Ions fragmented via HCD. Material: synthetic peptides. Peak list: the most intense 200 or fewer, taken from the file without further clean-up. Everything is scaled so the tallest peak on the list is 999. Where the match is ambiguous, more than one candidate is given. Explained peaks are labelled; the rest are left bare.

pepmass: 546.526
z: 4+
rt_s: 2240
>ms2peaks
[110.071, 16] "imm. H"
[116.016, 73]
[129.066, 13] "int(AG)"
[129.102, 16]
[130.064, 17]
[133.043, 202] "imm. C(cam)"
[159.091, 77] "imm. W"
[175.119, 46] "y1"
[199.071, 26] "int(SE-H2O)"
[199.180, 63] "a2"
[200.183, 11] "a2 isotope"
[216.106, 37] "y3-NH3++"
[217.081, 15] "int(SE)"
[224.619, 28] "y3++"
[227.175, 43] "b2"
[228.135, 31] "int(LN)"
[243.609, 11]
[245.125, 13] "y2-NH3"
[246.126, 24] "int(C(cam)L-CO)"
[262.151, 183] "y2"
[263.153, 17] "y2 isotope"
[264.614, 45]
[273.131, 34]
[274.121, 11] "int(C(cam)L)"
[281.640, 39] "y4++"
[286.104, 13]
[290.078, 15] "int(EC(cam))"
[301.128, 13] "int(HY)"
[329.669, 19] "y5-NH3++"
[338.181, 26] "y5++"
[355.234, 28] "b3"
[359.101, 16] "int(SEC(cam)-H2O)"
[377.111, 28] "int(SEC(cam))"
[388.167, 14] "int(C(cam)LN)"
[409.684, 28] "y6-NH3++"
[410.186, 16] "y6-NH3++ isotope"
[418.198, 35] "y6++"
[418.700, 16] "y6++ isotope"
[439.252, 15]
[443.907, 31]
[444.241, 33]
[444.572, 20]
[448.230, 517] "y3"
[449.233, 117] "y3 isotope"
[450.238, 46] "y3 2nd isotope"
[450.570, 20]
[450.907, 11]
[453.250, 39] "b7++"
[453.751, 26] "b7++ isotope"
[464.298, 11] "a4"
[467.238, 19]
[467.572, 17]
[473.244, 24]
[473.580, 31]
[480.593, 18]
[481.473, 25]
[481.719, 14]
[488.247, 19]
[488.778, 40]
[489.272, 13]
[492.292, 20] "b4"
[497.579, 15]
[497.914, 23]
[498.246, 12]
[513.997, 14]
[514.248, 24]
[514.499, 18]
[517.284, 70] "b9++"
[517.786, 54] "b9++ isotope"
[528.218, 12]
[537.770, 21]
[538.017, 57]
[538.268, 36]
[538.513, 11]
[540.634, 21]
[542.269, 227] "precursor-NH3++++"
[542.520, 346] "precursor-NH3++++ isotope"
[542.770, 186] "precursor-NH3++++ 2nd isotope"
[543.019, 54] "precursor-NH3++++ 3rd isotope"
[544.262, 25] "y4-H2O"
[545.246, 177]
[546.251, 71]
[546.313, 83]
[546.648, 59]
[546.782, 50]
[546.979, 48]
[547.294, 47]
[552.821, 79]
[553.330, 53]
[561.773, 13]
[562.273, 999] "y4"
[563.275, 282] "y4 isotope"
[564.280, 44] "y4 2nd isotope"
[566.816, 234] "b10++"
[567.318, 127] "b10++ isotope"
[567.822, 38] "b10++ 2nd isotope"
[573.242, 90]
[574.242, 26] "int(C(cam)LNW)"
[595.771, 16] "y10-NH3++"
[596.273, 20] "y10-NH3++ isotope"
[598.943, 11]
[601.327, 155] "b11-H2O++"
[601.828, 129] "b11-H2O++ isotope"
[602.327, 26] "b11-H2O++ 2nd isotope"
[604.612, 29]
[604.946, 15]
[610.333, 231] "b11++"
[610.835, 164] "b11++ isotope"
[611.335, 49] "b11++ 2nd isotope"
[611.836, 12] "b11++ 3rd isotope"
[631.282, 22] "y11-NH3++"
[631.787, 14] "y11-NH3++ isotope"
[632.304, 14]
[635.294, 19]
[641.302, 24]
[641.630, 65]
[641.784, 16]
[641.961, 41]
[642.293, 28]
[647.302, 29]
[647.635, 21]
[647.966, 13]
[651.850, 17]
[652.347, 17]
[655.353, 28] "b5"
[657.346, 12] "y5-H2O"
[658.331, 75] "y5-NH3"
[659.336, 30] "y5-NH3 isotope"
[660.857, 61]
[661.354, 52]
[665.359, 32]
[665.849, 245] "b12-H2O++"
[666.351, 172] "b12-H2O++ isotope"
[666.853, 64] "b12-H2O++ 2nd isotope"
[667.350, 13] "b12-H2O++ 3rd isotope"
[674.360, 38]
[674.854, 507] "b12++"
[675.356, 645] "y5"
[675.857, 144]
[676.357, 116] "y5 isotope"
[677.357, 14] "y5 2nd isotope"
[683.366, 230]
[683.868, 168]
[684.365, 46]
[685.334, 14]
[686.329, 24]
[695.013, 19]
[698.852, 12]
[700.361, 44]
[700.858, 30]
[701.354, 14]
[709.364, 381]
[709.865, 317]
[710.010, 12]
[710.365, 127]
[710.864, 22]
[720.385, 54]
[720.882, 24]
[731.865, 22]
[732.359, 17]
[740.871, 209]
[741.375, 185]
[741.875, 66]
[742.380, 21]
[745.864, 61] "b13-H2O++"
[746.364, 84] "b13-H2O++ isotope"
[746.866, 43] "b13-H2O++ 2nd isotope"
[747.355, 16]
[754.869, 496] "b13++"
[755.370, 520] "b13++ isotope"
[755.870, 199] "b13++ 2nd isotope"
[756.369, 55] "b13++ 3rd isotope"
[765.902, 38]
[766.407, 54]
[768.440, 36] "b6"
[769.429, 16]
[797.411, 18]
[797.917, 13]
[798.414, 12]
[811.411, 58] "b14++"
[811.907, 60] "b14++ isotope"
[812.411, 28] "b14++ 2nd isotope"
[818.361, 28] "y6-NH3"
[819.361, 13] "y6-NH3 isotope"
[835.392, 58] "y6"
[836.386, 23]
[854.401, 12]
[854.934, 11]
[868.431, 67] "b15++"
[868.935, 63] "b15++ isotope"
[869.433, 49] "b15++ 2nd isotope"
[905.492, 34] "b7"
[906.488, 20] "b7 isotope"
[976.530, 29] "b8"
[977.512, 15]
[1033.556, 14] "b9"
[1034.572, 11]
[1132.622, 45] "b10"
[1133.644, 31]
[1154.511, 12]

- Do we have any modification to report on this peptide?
  Yes. Reportable: carbamidomethylation on C13.

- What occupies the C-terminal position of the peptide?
  R, that is, arginine.

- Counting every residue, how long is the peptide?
  Length: 18 residues.

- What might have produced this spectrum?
  LLQHYLHAGVSEC(cam)LNWSR
ID confidence: 0.99
Next best: nothing close